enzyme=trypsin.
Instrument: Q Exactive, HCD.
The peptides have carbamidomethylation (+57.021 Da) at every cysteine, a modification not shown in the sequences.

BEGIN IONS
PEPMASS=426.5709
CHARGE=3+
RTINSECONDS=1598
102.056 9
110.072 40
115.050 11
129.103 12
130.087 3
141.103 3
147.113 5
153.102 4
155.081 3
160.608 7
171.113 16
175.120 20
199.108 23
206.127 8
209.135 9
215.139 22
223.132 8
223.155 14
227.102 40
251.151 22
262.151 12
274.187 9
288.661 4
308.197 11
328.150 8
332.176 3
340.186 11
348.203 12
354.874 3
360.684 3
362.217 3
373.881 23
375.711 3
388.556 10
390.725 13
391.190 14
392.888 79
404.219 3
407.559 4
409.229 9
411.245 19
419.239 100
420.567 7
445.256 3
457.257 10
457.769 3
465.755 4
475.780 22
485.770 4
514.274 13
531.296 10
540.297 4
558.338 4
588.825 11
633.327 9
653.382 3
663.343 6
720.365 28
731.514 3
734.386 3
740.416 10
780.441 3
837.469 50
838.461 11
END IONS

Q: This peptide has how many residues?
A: Its length is 10 residues.

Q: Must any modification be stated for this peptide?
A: Yes. Modification(s): a diglycine remnant of ubiquitin on K7.

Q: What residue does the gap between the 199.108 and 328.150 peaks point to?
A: The match is glutamate (E): gap 129.042, residue mass 129.043.

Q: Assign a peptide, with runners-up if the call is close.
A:
1. TPEIPSK[GG]HVR (very strong, 99%)

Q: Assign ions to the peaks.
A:
- 102.056: E immonium
- 110.072: H immonium
- 171.113: a(2)
- 175.120: y(1)
- 199.108: b(2)
- 206.127: y(3)++
- 227.102: int PE
- 274.187: y(2)
- 328.150: b(3)
- 340.186: int PEI
- 392.888: y(9)+++
- 411.245: y(3)
- 419.239: y(6)++
- 420.567: parent-H2O+++
- 475.780: y(7)++
- 531.296: y(8)-H2O++
- 540.297: y(8)++
- 588.825: y(9)++
- 653.382: y(4)
- 740.416: y(5)
- 837.469: y(6)